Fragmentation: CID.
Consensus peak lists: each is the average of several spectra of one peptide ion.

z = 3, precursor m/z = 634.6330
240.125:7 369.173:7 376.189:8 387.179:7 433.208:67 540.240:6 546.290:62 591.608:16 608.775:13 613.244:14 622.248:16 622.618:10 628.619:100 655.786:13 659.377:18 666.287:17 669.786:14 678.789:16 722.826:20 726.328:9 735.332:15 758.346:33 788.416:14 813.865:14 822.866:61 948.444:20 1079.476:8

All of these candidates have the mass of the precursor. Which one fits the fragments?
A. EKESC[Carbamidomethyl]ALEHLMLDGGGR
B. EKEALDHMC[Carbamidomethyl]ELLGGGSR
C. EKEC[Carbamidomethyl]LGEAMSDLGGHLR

B
Compare the matched b and y ions: 3 for A, 17 for B and 3 for C.

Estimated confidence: 99%
What each peak is:
* 628.619 = p-H2O^3
* 433.208 = y5
* 546.290 = y6
* 822.866 = y15^2
* 758.346 = y14^2
* 948.444 = y9
* 722.826 = y13^2
* 659.377 = y7
* 666.287 = y12^2
* 591.608 = y16^3
* 678.789 = b11^2
* 622.248 = b10^2
* 735.332 = b12^2
* 613.244 = b10-H2O^2
* 669.786 = b11-H2O^2
* 788.416 = y8
* 813.865 = y15-H2O^2
* 608.775 = y11^2
* 726.328 = b12-H2O^2
* 376.189 = y4
* 1079.476 = y10
* 387.179 = b3
* 369.173 = b3-H2O
* 540.240 = y10^2